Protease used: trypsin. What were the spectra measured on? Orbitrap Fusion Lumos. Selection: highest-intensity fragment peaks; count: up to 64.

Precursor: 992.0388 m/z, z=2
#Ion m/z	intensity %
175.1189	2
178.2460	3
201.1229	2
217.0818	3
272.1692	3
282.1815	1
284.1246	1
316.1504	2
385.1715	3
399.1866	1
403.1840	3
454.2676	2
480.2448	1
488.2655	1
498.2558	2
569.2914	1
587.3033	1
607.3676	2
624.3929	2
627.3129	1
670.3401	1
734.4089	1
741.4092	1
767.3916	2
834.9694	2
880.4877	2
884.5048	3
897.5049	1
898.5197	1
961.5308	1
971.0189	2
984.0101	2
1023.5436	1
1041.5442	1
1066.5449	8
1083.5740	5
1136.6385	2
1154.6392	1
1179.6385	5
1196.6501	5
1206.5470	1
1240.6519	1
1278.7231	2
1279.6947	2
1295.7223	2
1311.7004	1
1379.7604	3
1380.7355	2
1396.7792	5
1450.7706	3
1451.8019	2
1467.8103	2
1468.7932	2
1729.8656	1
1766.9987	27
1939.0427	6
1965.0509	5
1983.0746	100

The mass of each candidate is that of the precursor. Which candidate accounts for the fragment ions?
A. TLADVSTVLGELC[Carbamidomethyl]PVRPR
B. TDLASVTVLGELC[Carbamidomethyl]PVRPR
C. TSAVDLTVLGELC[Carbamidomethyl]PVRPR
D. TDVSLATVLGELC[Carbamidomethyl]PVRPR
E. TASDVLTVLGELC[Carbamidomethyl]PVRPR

D fits best. b and y ions that find a matching peak: 9 for A, 11 for B, 9 for C, 15 for D and 9 for E.

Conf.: 99%
Explained peaks: y1 +R at 175.1189; y2 +P at 272.1692; y5 +PVR at 624.3929; y7 +LC[Carbamidomethyl] at 897.5049; y9 +GE at 1083.5740; y10 +L at 1196.6501; y11 +V at 1295.7223; y12 +T at 1396.7792; y13 +A at 1467.8103; y13++ at 734.4089; y16 +VSL at 1766.9987; b2 +TD at 217.0818; b3 +V at 316.1504; b4 +S at 403.1840; b6 +LA at 587.3033; y5-NH3 at 607.3676; y6-NH3 at 767.3916; y7-NH3 at 880.4877; y9-NH3 at 1066.5449; y10-NH3 at 1179.6385; y13-NH3 at 1450.7706; b4-H2O at 385.1715; b5-H2O at 498.2558; b6-H2O at 569.2914; b7-H2O at 670.3401; p at 1983.0746